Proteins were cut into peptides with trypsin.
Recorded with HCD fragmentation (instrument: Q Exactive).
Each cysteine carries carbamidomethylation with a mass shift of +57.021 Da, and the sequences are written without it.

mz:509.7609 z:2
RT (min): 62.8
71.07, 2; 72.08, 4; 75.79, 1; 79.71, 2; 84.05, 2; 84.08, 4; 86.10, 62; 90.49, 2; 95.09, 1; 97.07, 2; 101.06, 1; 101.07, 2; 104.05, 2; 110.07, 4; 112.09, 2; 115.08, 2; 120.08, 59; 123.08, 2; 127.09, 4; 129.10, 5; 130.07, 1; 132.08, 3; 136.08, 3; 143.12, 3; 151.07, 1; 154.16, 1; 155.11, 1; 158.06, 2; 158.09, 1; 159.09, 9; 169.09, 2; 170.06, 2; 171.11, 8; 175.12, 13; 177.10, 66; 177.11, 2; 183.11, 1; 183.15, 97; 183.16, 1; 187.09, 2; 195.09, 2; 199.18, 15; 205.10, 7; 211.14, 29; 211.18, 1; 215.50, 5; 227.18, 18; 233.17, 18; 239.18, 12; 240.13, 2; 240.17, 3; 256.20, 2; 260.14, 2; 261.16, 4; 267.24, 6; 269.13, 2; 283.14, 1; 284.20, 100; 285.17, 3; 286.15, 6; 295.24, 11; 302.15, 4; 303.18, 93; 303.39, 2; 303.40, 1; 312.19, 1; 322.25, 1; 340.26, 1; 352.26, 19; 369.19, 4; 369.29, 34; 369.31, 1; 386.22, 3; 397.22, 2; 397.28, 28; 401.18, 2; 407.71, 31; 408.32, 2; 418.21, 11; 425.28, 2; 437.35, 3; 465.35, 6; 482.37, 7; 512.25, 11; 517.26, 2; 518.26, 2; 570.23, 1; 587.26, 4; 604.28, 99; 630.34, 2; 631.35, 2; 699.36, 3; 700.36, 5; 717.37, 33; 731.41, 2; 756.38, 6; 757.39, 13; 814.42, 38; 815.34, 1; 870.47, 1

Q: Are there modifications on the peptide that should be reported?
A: None to report.

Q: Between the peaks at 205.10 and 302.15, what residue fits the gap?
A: The residue matching the gap of 97.05 is proline (P), residue mass 97.05.

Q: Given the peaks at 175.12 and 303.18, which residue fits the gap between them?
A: Subtraction gives 128.06, which matches the residue mass of glutamine (Q) (128.06).

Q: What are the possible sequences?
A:
1. GFPIWDQR - confident

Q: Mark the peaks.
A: 84.05 immonium Q-NH3, 86.10 immonium L/I, 101.07 immonium Q, 112.09 immonium R-NH3, 120.08 immonium F, 158.09 y1-NH3, 159.09 immonium W, 175.12 y1, 177.10 a2, 183.15 internal-PI-CO, 187.09 b2-H2O, 205.10 b2, 211.14 internal-PI, 285.17 y2-H2O, 286.15 y2-NH3, 302.15 b3, 303.18 y2, 397.22 b4-H2O, 401.18 y3-NH3, 407.71 y6++, 418.21 y3, 512.25 internal-PIWD, 587.26 y4-NH3, 604.28 y4, 699.36 y5-H2O, 717.37 y5, 814.42 y6